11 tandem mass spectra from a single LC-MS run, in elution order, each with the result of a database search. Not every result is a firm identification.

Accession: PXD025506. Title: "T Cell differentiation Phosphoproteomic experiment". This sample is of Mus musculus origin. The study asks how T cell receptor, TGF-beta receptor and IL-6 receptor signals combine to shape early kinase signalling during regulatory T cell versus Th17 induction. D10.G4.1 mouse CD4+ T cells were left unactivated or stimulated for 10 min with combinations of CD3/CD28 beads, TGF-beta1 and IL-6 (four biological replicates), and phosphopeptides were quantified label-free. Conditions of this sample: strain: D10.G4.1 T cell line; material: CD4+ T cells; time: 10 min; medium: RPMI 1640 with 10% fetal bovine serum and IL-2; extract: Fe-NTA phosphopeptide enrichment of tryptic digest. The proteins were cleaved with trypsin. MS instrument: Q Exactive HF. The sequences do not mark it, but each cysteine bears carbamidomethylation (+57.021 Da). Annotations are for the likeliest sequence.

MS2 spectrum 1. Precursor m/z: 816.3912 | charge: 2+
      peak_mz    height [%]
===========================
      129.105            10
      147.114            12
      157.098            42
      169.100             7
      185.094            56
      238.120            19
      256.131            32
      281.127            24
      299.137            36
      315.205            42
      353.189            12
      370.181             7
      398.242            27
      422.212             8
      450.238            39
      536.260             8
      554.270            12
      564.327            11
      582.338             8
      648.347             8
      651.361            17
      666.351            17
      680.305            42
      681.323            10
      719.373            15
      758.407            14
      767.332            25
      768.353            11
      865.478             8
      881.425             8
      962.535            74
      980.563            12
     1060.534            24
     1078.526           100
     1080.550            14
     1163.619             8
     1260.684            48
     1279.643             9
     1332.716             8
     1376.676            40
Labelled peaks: 147.114 = y1+ | 315.205 = y3+ | 680.305 = y6+ | 767.332 = y7+ | 1078.526 = y10+ | 185.094 = b2+ | 256.131 = b3+ | 129.105 = y1-H2O+ | 398.242 = y4-H3PO4+ | 238.120 = b3-H2O+ | 157.098 = a2+ | 169.100 = int PA | 281.127 = int PSN-H2O | 299.137 = int PSN
Candidate: SPAPSNPTLSPST[Phospho]PAK
Match confidence: 0.90
Runners-up: SPAPSNPTLSPS[Phospho]TPAK, probability 0.05
Positional isomers that this scan does not fully resolve.
Mods: phosphorylation on T13
Molecular formula: C67H111N18O27P
From protein: Myb-binding protein 1A (Mybbp1a, Q7TPV4)
Taxon: Mus musculus
Precursor neutral mass: 1630.768 Da
Order not fixed by the main ion series: S1-P2, P4-N6, P7-L9, P11-T13, P14-A15

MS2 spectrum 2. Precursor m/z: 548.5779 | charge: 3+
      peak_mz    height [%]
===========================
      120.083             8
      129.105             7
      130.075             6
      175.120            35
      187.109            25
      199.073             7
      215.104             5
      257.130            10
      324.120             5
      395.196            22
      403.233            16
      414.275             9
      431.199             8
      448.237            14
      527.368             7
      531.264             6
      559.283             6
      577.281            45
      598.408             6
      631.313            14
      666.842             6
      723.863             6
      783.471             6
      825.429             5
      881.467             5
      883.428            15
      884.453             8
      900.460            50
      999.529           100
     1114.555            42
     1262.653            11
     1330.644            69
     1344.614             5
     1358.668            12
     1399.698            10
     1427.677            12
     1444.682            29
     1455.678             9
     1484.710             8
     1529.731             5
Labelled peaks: 175.120 = y1+ | 403.233 = y3+ | 900.460 = y7+ | 999.529 = y8+ | 1114.555 = y9+ | 631.313 = y10++ | 883.428 = y7-NH3+ | 1330.644 = y11-H3PO4+ | 1444.682 = y12-H3PO4+ | 199.073 = b2-NH3+ | 187.109 = int DV-CO | 215.104 = int DV | 120.083 = immonium F
Candidate: TNS[Phospho]FDVPREDLDR
Match confidence: 0.85
Runners-up: T[Phospho]NSFDVPREDLDR, probability 0.15
Positional isomers that this scan does not fully resolve.
Mods: phosphorylation on S3
Molecular formula: C65H103N20O28P
From protein: Homeobox protein Rhox5 (Rhox5, P52651)
Taxon: Mus musculus
Precursor neutral mass: 1642.712 Da
Order not fixed by the main ion series: T1-S3, P7-D10, L11-D12

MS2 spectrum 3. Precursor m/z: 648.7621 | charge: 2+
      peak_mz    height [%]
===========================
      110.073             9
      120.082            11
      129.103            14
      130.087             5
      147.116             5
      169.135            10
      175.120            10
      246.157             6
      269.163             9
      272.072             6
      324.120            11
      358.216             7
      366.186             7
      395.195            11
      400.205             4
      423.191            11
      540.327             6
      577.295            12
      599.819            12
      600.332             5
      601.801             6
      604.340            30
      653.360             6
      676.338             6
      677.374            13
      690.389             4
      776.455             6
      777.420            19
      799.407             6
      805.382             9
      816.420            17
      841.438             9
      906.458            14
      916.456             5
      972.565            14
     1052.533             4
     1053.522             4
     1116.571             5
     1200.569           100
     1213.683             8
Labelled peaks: -
Candidate: unassigned
Precursor neutral mass: 1295.510 Da

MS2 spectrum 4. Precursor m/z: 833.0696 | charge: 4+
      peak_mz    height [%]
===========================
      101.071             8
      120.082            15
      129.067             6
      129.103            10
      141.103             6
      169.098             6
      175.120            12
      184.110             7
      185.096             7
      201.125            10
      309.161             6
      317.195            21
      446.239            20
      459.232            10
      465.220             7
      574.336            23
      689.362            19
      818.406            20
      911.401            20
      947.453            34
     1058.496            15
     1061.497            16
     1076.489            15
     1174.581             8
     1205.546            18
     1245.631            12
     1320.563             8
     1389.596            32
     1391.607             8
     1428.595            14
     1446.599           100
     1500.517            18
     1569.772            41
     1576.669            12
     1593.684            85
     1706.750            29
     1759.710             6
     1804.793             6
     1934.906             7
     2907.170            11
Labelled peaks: -
Candidate: none found
Precursor neutral mass: 3328.249 Da

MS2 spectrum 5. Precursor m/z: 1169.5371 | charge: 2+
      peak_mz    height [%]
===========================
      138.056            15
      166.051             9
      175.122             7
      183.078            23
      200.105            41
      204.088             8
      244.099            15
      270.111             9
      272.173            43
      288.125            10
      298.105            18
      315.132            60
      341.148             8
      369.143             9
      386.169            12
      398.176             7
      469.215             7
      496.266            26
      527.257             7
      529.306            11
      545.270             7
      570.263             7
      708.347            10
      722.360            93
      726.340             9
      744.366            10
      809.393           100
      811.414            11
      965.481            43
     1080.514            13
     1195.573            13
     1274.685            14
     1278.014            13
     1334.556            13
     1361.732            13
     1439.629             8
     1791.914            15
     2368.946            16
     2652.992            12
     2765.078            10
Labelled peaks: -
Candidate: not identified
Precursor neutral mass: 2337.060 Da

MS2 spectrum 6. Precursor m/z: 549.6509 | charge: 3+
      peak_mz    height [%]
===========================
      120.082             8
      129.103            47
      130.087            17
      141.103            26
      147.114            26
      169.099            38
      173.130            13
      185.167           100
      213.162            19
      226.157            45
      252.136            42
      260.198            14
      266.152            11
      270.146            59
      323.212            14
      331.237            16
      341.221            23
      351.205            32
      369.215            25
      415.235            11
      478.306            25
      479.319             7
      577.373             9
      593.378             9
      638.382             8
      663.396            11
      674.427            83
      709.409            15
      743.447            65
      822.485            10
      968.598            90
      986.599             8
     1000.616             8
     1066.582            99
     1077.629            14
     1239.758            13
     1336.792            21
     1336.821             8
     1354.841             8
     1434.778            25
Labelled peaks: 147.114 = y1+ | 260.198 = y2+ | 331.237 = y3+ | 478.306 = y4+ | 577.373 = y5+ | 674.427 = y6+ | 1066.582 = y9+ | 1434.778 = y13+ | 213.162 = b2+ | 129.103 = y1-H2O+ | 130.087 = y1-NH3+ | 743.447 = y7-H3PO4+ | 968.598 = y9-H3PO4+ | 1239.758 = y12-H3PO4+ | 1336.792 = y13-H3PO4+ | 185.167 = a2+ | 141.103 = int PA-CO | 169.099 = int PA | 226.157 = int PK | 252.136 = int PAT-H2O | 270.146 = int PAT | 369.215 = int PATV | 415.235 = int PVFA | 120.082 = immonium F
Candidate: VIPATVPKS[Phospho]PVFALK
Match confidence: 0.99
Runners-up: none in contention
Mods: phosphorylation on S9
Molecular formula: C76H128N17O21P
From protein: Targeting protein for Xklp2 (Tpx2, A2APB8)
Taxon: Mus musculus
Precursor neutral mass: 1645.931 Da
Order not fixed by the main ion series: V1-I2, P3-V6, P7-S9

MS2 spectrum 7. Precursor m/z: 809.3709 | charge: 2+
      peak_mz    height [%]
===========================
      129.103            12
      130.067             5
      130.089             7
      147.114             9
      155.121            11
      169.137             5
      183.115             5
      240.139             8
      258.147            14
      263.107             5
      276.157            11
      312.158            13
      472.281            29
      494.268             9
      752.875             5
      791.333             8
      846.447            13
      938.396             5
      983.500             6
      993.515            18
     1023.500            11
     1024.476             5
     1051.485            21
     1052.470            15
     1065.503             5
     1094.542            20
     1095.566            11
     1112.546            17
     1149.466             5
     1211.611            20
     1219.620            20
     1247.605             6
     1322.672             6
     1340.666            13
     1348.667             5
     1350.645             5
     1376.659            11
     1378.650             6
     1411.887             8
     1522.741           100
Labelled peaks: 846.447 = y7+ | 993.515 = y8+ | 1094.542 = y9+
Candidate: AVS[Phospho]WTFSEENVIR
Match confidence: 0.75
Runners-up: none in contention
Precursor neutral mass: 1616.727 Da

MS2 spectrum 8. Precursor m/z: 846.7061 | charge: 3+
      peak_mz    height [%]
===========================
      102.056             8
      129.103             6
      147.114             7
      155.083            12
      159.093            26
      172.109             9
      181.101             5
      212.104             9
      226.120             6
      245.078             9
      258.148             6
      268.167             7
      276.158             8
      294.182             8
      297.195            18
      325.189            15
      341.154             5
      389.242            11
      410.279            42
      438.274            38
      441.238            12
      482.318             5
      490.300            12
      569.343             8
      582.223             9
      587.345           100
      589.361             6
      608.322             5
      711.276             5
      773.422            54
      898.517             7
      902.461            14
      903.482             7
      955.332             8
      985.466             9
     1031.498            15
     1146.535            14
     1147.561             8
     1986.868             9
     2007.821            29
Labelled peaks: 147.114 = y1+ | 276.158 = y2+ | 389.242 = y3+ | 2007.821 = y15+ | 129.103 = y1-H2O+ | 258.148 = y2-H2O+ | 102.056 = immonium E
Candidate: KMAISNHCFQS[Phospho]S[Phospho]LQQQTIEK
Match confidence: 0.10
Runners-up: KMAISNHCFQSS[Phospho]LQQQT[Phospho]IEK, probability 0.10; KMAIS[Phospho]NHCFQSS[Phospho]LQQQTIEK, probability 0.05; KMAIS[Phospho]NHCFQS[Phospho]SLQQQTIEK, probability 0.05
Positional isomers that this scan does not fully resolve.
Precursor neutral mass: 2537.096 Da

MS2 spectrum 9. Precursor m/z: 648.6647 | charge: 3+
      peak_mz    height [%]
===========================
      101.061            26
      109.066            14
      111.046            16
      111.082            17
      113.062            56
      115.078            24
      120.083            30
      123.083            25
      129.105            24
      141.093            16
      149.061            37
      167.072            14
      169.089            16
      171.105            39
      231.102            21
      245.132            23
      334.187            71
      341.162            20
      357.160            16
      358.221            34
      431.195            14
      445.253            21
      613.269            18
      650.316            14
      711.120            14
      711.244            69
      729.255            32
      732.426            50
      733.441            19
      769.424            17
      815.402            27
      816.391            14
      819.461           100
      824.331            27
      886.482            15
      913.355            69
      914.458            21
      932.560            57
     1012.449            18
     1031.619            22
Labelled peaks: 732.426 = y6+ | 819.461 = y7+ | 932.560 = y8+ | 1031.619 = y9+ | 815.402 = y14++ | 913.355 = b8+ | 914.458 = b9-H3PO4+ | 120.083 = immonium F
Candidate: RASSCS[Phospho]LAVISPFLVEK
Match confidence: 0.60
Runners-up: RASS[Phospho]CSLAVISPFLVEK, probability 0.15; RAS[Phospho]SCSLAVISPFLVEK, probability 0.10
Positional isomers that this scan does not fully resolve.
From protein: Receptor-interacting serine/threonine-protein kinase 2 (Ripk2, P58801)
Taxon: Mus musculus
Precursor neutral mass: 1942.972 Da

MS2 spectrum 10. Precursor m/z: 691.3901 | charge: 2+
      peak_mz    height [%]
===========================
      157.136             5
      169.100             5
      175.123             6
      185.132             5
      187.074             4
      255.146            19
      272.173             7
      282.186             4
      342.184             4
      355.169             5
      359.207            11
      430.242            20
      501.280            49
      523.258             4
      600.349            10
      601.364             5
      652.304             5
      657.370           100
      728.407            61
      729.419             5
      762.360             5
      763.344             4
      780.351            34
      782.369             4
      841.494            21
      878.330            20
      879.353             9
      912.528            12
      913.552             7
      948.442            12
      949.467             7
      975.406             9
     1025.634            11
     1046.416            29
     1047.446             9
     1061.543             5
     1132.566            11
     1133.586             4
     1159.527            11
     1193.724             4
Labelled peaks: -
Candidate: unidentified
Precursor neutral mass: 1380.766 Da

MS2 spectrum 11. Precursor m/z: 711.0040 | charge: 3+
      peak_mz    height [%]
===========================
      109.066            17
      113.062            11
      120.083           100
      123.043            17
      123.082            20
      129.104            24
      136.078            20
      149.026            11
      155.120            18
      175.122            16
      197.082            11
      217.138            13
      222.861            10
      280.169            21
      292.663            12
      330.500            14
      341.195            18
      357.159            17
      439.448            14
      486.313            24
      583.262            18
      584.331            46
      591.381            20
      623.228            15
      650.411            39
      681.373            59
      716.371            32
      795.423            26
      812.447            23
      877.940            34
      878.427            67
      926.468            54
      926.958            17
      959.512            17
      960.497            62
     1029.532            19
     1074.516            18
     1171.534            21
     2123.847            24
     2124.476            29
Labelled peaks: 175.122 = y1+ | 486.313 = y4+ | 716.371 = y6+ | 960.497 = y8+ | 1171.534 = b9+ | 292.663 = y5-NH3++ | 812.447 = b7-H3PO4+ | 959.512 = b8-H3PO4+ | 120.083 = immonium F
Candidate: IKS[Phospho]CEVLFNPFDDITPR
Match confidence: 0.85
Runners-up: none in contention
Mods: phosphorylation on S3
Molecular formula: C92H144N23O31PS
From protein: Spliceosome-associated protein CWC27 homolog (Cwc27, Q3TKY6)
Taxon: Mus musculus
Precursor neutral mass: 2129.990 Da
Order not fixed by the main ion series: I1-N9, P10-F11, I14-P16